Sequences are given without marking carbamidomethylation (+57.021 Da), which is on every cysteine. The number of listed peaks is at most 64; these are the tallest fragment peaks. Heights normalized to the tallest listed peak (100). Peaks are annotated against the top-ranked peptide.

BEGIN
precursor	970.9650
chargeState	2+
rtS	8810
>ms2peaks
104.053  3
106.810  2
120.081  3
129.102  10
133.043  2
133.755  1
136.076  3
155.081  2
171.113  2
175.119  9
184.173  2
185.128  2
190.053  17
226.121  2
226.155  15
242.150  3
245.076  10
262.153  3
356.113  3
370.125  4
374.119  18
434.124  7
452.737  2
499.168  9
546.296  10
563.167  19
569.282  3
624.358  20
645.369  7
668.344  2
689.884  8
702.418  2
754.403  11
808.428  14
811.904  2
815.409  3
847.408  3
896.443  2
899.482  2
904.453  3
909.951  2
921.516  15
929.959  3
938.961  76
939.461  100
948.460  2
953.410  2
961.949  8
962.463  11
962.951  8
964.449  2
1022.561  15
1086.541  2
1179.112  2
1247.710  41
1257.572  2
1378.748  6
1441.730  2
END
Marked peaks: 175.119 y1 +R; 262.153 y2 +S; 546.296 y5 +GNL; 645.369 y6 +V; 808.428 y7 +Y; 921.516 y8 +L; 1022.561 y9 +T; 1247.710 y11 +PK; 624.358 y11²⁺; 1378.748 y12 +M; 689.884 y12²⁺; 754.403 y13²⁺ +E; 811.904 y14²⁺ +D; 190.053 b1 +(ac)-M(ox); 434.124 b3 +ED; 563.167 b4 +E; 370.125 b3-CH4SO; 499.168 b4-CH4SO; 938.961 precursor-CH4SO²⁺; 961.949 precursor-H2O²⁺; 226.155 internal PK; 245.076 internal ED; 374.119 internal EDE; 702.418 internal PKTLYV; 104.053 immonium M; 136.076 immonium Y; 939.461 precursor-CH4SO²⁺ M+1
Matches:
#1 (ac)-M(ox)EDEMPKTLYVGNLSR (confidence 0.99)
Mods: acetylation on the N-terminus and oxidation on M1 | Calculated monoisotopic mass: 1939.9020 Da | Mass error: +7.0 ppm | Matched intensity: 83% | Protein: Cytotoxic granule associated RNA binding protein TIA1 (TIA1, P31483) | Protein positions: 1-16

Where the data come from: Taxon: Homo sapiens. Sample conditions: material: breast tumour tissue (FFPE) spiked with super-SILAC mix. The digest was prepared with trypsin. Fragmented by HCD.